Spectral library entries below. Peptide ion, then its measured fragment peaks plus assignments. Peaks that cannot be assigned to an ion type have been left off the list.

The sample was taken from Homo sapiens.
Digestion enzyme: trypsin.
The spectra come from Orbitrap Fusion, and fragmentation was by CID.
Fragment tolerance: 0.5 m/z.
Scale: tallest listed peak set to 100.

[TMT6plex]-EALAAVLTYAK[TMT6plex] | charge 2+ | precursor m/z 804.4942
(359.12, 29) (b1)
(376.21, 38) (y1)
(430.31, 49) (b2 or y2-NH3)
(447.20, 48) (y2)
(543.31, 66) (b3)
(610.37, 62) (y3)
(614.23, 58) (b4)
(685.36, 86) (b5)
(686.26, 36) (b5 13C)
(711.36, 76) (y4)
(712.48, 39) (y4 13C)
(784.38, 100) (b6)
(785.41, 64) (b6 13C)
(824.51, 98) (y5)
(825.50, 52) (y5 13C)
(897.56, 65) (b7)
(923.70, 45) (y6)
(994.60, 41) (y7)
(1065.63, 52) (y8)
Estimated confidence: confident, 99%

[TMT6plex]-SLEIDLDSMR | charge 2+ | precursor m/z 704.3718
(317.23, 6) (b1)
(375.22, 2) (y3-H2O)
(376.17, 5) (y3-NH3)
(393.13, 63) (y3)
(394.05, 5) (y3 13C)
(402.19, 2) (a2)
(430.21, 6) (b2)
(508.21, 3) (y4)
(531.36, 3) (a3)
(559.31, 24) (b3)
(621.33, 84) (y5)
(672.58, 10) (b4)
(695.38, 19) (p-H2O(2+))
(736.19, 6) (y6)
(769.38, 3) (b5-H2O)
(787.45, 100) (b5)
(788.62, 8) (b5 13C)
(849.54, 16) (y7)
(900.45, 7) (b6)
(978.56, 8) (y8)
(1015.68, 84) (b7)
(1084.59, 5) (b8-H2O)
(1091.57, 8) (y9)
(1102.55, 8) (b8)
(1215.72, 5) (b9-H2O)
(1233.69, 5) (b9)
Estimated confidence: confident, 99%